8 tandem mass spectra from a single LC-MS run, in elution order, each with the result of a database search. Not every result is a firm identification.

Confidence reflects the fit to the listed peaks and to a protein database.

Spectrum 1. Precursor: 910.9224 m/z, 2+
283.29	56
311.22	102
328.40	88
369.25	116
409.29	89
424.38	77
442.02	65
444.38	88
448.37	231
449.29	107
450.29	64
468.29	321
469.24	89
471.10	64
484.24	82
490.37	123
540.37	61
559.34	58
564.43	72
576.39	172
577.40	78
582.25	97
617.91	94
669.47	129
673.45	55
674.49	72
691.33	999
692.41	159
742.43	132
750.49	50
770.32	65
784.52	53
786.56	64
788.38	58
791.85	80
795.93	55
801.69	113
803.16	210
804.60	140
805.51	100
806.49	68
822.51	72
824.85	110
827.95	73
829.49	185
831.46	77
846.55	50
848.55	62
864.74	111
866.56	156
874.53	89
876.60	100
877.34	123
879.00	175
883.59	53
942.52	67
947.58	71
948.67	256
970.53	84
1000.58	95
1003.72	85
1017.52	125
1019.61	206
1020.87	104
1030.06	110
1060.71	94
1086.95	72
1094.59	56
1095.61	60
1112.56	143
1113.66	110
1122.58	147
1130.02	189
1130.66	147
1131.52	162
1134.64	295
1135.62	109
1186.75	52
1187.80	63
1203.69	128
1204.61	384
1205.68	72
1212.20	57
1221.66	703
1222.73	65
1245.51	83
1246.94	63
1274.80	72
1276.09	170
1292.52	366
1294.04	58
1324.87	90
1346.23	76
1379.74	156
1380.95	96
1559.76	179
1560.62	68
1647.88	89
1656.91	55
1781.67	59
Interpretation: AAADLSASDNTLN[Deamidated]QWSR - 0.90 / AAADLSASDNTLNQ[Deamidated]WSR - 0.10
Modifications: deamidation on N13; Molecular formula: C75H117N23O30; Intensity explained: 47%; Measured neutral mass: 1819.830 Da
Ion assignments for the leading candidate:
311.22 → b4-H2O
424.38 → b5-H2O
448.37 → y3
559.34 → y4-NH3
576.39 → y4
577.40 → y4 M+1
669.47 → b8-H2O
673.45 → y5-H2O
674.49 → y5-NH3
691.33 → y5
692.41 → y5 M+1
784.52 → b9-H2O
786.56 → y6-H2O
804.60 → y6 or y14++
866.56 → y16-H2O++
1000.58 → b11-NH3
1017.52 → b11
1019.61 → y8
1112.56 → b12-H2O
1130.66 → b12
1134.64 → y9
1135.62 → y9 M+1
1203.69 → y10-H2O
1204.61 → y10-NH3
1205.68 → y10-NH3 M+1
1221.66 → y10
1222.73 → y10 M+1
1274.80 → y11-H2O
1292.52 → y11
1379.74 → y12
1559.76 → b15
1560.62 → b15 M+1

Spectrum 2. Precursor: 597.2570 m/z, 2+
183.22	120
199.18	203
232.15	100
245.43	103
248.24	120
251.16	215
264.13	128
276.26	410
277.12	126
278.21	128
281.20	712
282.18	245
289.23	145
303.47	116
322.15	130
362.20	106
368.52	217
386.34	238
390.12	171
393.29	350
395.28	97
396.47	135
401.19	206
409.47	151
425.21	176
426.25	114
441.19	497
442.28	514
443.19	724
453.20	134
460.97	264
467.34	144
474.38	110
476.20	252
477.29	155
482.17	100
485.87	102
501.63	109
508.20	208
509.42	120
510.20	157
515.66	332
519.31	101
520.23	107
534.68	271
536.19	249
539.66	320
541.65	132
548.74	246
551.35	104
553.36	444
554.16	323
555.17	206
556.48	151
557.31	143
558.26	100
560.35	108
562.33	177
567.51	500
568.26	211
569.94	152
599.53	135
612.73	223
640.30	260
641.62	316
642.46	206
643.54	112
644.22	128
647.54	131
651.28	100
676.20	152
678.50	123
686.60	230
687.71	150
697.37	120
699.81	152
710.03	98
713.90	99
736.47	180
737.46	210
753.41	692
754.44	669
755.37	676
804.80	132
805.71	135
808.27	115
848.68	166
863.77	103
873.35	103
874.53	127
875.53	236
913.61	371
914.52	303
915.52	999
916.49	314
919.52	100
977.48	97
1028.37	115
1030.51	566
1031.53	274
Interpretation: HLAAC[Carbamidomethyl]SLC[Carbamidomethyl]DF - 0.99
Modifications: carbamidomethylation on C5 and carbamidomethylation on C8; Molecular formula: C50H76N14O16S2; Intensity explained: 15%; Measured neutral mass: 1192.499 Da
Ion assignments:
251.16 → b2
281.20 → y2
322.15 → b3
393.29 → b4
441.19 → y3
553.36 → b5
640.30 → b6
753.41 → b7

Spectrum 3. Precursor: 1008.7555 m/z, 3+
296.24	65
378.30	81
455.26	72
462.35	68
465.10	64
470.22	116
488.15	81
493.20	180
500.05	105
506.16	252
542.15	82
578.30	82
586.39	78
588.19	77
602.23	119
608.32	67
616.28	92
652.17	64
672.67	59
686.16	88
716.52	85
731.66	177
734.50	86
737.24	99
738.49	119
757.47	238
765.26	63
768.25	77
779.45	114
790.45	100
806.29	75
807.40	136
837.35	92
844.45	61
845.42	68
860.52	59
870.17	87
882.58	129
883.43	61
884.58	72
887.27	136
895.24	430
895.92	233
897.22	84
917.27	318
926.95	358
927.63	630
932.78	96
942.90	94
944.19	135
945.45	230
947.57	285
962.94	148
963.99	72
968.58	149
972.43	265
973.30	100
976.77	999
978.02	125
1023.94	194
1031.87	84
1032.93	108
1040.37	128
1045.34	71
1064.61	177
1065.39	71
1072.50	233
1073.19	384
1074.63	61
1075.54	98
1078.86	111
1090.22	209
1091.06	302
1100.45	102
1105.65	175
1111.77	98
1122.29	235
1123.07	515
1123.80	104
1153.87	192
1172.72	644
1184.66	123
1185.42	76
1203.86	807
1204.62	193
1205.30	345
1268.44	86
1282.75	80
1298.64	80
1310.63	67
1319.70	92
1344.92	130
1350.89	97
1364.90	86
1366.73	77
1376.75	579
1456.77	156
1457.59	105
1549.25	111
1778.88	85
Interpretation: IC[Carbamidomethyl]DTEYVQYPNYC[Carbamidomethyl]AFKSQQC[Carbamidomethyl]M[Oxidation]M[Oxidation]R - 0.40
Measured neutral mass: 3023.245 Da
Ion assignments:
462.35 → a4
586.39 → y13+++
757.47 → y5
926.95 → y14++
962.94 → b15++
972.43 → y7
973.30 → y7 M+1
1072.50 → y16++
1100.45 → y8
1122.29 → y17++
1172.72 → b9
1203.86 → y18++
1268.44 → y19++
1366.73 → b11-NH3

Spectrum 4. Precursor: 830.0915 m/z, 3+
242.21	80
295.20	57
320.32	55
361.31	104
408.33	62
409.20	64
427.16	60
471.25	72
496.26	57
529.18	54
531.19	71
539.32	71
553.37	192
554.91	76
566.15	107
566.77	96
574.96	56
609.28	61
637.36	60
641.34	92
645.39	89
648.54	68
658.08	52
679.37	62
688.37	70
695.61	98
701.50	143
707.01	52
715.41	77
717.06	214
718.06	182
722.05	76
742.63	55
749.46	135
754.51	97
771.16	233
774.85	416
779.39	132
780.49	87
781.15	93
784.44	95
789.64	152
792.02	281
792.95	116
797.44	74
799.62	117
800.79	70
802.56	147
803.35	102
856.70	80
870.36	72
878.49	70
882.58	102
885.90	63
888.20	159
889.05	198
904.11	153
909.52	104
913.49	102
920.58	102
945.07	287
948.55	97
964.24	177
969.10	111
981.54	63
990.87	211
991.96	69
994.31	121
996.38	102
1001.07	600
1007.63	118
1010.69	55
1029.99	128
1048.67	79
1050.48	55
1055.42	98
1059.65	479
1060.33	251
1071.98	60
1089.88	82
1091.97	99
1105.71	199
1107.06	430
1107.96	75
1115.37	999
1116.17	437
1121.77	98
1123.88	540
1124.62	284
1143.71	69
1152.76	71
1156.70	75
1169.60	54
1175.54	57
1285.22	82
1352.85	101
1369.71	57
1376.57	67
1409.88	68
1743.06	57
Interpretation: LQQTQNQVDEVVDIM[Oxidation]RVNVDK via the M+1 peak - 0.98
Modifications: oxidation on M15; Molecular formula: C103H175N31O38S; Intensity explained: 23%; Measured neutral mass: 2487.253 Da (M+1 peak)
Ion assignments:
242.21 → b2
361.31 → y3
471.25 → b4
553.37 → y9++
717.06 → y12++
749.46 → b13++ or y19+++
774.85 → y13++
888.20 → y15++
945.07 → y16++
948.55 → b16-H2O++
1050.48 → y18-H2O++
1055.42 → b9
1059.65 → y18++
1105.71 → y9
1123.88 → y19++

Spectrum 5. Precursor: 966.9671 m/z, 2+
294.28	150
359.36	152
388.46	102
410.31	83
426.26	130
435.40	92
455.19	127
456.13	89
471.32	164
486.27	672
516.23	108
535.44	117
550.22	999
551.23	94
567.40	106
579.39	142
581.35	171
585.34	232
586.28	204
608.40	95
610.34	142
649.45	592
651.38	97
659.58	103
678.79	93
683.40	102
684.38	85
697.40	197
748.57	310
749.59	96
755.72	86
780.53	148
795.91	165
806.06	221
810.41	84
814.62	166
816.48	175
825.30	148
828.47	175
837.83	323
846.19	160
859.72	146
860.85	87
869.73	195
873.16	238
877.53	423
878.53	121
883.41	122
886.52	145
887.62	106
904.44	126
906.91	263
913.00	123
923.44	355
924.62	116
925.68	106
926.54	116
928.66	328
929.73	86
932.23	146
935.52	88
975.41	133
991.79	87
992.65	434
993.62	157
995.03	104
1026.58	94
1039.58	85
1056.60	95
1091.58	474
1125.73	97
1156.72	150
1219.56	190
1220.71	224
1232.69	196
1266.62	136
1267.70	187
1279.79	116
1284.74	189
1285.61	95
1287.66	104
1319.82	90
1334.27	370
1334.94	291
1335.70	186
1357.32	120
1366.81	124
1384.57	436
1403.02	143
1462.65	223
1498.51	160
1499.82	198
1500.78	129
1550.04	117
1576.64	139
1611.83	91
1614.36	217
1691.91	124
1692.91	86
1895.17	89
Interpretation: LQQTQN[Deamidated]QVDEVVDIM[Oxidation]R - 0.80 / LQQTQNQ[Deamidated]VDEVVDIM[Oxidation]R - 0.10 / LQQTQ[Deamidated]NQVDEVVDIM[Oxidation]R - 0.05
Measured neutral mass: 1931.920 Da
Ion assignments for the leading candidate:
435.40 → y3
471.32 → b4
550.22 → y4
551.23 → y4 M+1
581.35 → b5-H2O
610.34 → y10++
649.45 → y5
697.40 → b6-NH3
748.57 → y6
749.59 → y6 M+1
814.62 → a7
825.30 → b7-NH3
877.53 → y7
878.53 → y7 M+1
923.44 → b8-H2O
924.62 → b8-H2O M+1
992.65 → y8
993.62 → y8 M+1
1039.58 → b9-NH3
1056.60 → b9
1091.58 → y9
1219.56 → y10
1266.62 → b11-H2O
1267.70 → b11-NH3
1284.74 → b11
1285.61 → b11 M+1
1366.81 → b12-NH3
1462.65 → y12
1611.83 → b14
1691.91 → y14
1692.91 → y14 M+1

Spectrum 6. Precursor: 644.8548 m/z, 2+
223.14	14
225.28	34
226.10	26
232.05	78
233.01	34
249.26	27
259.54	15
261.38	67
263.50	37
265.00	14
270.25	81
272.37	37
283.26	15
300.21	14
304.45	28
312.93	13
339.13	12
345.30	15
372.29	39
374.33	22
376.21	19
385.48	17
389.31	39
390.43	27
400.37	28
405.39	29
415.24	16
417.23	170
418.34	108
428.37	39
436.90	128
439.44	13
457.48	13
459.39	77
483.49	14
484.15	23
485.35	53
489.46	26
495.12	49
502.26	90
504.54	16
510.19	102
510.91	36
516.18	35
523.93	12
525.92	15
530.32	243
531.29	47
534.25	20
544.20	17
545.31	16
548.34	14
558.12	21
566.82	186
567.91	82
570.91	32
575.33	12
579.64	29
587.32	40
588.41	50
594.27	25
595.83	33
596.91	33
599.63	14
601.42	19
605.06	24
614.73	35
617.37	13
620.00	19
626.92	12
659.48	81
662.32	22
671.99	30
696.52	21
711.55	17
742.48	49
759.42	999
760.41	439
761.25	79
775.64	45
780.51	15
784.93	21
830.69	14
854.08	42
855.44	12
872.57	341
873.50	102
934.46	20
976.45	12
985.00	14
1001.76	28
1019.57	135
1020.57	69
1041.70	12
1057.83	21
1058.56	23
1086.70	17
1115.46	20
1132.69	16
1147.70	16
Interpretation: GVIFIN[Deamidated]GQNLGR - 0.80 / GVIFINGQ[Deamidated]NLGR - 0.20
Measured neutral mass: 1287.695 Da
Ion assignments for the leading candidate:
232.05 → y2
270.25 → b3
389.31 → a4
417.23 → b4
436.90 → y8++
459.39 → y4
502.26 → a5
510.19 → y9++
530.32 → b5
531.29 → b5 M+1
566.82 → y10++
587.32 → y5
742.48 → y7-NH3
759.42 → y7
760.41 → y7 M+1
872.57 → y8
873.50 → y8 M+1
1019.57 → y9
1020.57 → y9 M+1

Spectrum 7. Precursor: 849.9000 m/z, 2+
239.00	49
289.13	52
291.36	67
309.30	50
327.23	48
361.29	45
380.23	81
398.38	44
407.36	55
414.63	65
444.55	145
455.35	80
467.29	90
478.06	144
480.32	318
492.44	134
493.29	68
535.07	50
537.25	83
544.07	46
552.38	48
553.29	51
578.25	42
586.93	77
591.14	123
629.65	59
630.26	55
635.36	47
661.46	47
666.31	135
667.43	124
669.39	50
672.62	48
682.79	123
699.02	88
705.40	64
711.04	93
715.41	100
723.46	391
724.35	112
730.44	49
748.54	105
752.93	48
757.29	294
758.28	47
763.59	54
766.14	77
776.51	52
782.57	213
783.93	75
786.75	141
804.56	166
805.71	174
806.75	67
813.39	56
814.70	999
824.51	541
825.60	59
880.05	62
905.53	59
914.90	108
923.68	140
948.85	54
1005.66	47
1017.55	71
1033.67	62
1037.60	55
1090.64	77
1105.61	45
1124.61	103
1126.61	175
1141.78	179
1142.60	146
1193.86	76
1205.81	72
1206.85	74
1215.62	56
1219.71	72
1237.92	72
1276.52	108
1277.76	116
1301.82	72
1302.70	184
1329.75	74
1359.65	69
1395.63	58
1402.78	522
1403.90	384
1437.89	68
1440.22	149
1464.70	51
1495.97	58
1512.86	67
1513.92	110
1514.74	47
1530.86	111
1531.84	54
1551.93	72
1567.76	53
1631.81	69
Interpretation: APQTC[Carbamidomethyl]W[Dioxidation]VTGWGYLK - 0.90
Modifications: carbamidomethylation on C5 and dioxidation on W6; Molecular formula: C78H111N19O22S; Intensity explained: 46%; Measured neutral mass: 1697.785 Da
Ion assignments:
380.23 → b4-H2O
398.38 → b4
480.32 → y4
666.31 → y5
705.40 → y6-H2O
723.46 → y6
724.35 → y6 M+1
748.54 → a6
776.51 → b6
805.71 → y13-H2O++
814.70 → y13++
824.51 → y7
825.60 → y7 M+1
905.53 → y8-H2O
923.68 → y8
1033.67 → b9
1124.61 → y9-NH3
1141.78 → y9
1142.60 → y9 M+1
1219.71 → b10
1276.52 → b11
1301.82 → y10
1402.78 → y11
1403.90 → y11 M+1
1512.86 → y12-H2O
1530.86 → y12
1531.84 → y12 M+1

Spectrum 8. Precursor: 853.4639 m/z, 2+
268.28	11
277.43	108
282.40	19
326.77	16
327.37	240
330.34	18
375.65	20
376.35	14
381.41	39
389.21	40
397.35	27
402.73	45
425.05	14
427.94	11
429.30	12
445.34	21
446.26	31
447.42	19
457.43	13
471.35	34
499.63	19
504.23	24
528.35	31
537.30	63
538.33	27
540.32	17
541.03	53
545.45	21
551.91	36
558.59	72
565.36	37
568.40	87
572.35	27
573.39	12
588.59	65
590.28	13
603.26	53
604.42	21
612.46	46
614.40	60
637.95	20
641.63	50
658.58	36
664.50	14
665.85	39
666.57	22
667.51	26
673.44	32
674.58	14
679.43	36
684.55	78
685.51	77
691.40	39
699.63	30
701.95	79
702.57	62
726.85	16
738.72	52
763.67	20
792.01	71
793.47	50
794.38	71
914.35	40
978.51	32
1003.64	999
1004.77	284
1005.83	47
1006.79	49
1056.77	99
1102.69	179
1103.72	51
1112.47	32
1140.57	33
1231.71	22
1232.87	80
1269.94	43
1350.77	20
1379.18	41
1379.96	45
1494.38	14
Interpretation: VNLFEVPLEVQYVR via the M+1 peak - 0.90
Modifications: none; Molecular formula: C80H125N19O22; Intensity explained: 48%; Measured neutral mass: 1704.913 Da (M+1 peak)
Ion assignments:
327.37 → b3
446.26 → a4
551.91 → y9++
565.36 → y4
603.26 → b5
604.42 → b5 M+1
664.50 → y5
684.55 → b6-H2O
702.57 → b6
793.47 → y6
1003.64 → y8
1004.77 → y8 M+1
1102.69 → y9
1103.72 → y9 M+1
1140.57 → b10
1231.71 → y10

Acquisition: organism=Sus scrofa domesticus. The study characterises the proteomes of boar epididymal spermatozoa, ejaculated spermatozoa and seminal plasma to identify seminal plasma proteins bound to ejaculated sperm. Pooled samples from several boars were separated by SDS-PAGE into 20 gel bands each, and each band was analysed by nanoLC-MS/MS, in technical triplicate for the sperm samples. Sample details: strain: Pietrain; material: epididymal spermatozoa; health: mature fertile; fraction: gel band 17; extract: SDS extraction, SDS-PAGE in-gel tryptic digest. For digestion, trypsin was used. Precursors were fragmented using CID; instrument: LTQ Orbitrap Velos. Fragment m/z values are accurate only to about 0.5.